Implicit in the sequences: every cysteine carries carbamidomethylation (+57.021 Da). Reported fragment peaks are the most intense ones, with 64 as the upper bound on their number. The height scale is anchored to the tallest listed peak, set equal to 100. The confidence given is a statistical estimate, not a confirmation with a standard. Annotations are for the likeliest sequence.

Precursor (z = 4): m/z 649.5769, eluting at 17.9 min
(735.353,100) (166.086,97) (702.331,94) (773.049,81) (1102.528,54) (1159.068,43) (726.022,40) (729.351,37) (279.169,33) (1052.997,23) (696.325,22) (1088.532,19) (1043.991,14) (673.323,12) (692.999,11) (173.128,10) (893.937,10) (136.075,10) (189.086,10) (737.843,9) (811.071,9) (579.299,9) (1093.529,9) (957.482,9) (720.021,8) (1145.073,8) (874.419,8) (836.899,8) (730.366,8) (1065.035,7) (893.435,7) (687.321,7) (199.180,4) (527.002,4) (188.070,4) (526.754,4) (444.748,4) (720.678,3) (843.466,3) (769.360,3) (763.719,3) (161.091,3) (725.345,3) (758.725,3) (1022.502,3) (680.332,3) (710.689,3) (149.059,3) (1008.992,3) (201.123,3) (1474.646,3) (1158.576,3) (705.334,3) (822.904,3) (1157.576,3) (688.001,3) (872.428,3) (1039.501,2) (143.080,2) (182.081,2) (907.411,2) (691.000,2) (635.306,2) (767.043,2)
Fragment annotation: 161.091 -> a2 | 166.086 -> y1 | 173.128 -> internal IS-CO | 189.086 -> b2 | 201.123 -> internal IS | 279.169 -> y2 | 444.748 -> b8++ | 579.299 -> b11++ | 635.306 -> b18+++ | 673.323 -> b19+++ | 680.332 -> b13++ | 702.331 -> b20+++ | 735.353 -> b21+++ | 737.843 -> b14++ | 773.049 -> b22+++ | 1043.991 -> b20-H2O++ | 1052.997 -> b20++ | 1093.529 -> b21-H2O++ | 1102.528 -> b21++ | 1157.576 -> b11 | 1158.576 -> b11 isotope | 1159.068 -> b22++
Likeliest peptide: STSQKISRPGDSDDSRSVNSVLLF, fairly high
Formula: C108H179N33O41
Error: -5.8 ppm
Share of listed intensity explained: 67%
Cleavages seen: 11 of 23
Source protein: Heterogeneous nuclear ribonucleoprotein L (Hnrnpl, Q8R081)
Residues: 171-194
Taxon: Mus musculus
Order taken from the database: S1-T2, S3-R8, P9-D11, S12-D13, S15-V18

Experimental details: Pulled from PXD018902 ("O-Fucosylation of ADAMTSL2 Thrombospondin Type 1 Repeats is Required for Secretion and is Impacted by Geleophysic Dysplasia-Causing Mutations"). Species sampled: Mus musculus. Sample conditions: strain: HEK293T (expression host); material: purified recombinant ADAMTSL2-Myc-6xHis protein. Proteins were digested with chymotrypsin. Instrument and fragmentation method: Q Exactive, HCD.